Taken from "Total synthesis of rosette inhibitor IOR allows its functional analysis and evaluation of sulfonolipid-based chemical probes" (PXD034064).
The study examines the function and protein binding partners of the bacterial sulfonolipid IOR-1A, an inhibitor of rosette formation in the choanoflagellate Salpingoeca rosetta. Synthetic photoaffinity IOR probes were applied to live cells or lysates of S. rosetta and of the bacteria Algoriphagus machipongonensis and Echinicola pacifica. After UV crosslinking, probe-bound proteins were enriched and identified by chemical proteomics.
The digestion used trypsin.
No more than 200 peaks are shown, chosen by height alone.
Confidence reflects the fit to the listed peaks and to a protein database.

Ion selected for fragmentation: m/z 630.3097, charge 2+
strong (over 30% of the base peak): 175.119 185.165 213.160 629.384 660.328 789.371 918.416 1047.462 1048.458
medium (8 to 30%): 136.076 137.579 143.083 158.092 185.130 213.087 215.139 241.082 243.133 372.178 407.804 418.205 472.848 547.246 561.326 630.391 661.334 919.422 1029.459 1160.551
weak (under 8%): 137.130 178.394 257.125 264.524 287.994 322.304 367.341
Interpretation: VLEEELENER 99%
Formula: C52H86N14O22
Share of listed intensity explained: 74%
Backbone bonds with an ion: 8 of 9
Source protein: Myosin (PTSG_04749, F2U9L1)
Protein positions: 1193-1202
Measured neutral mass: 1258.605 Da
Residues whose order the peaks leave open: N8-E9
Identified fragments:
158.092,y1-NH3
175.119,y1
185.165,a2
213.160,b2
215.139,internal-LE-CO
243.133,internal-LE
372.178,internal-LEE
418.205,y3
547.246,y4
660.328,y5
661.334,y5 isotope
789.371,y6
918.416,y7
919.422,y7 isotope
1029.459,y8-H2O
1047.462,y8
1048.458,y8 isotope
1160.551,y9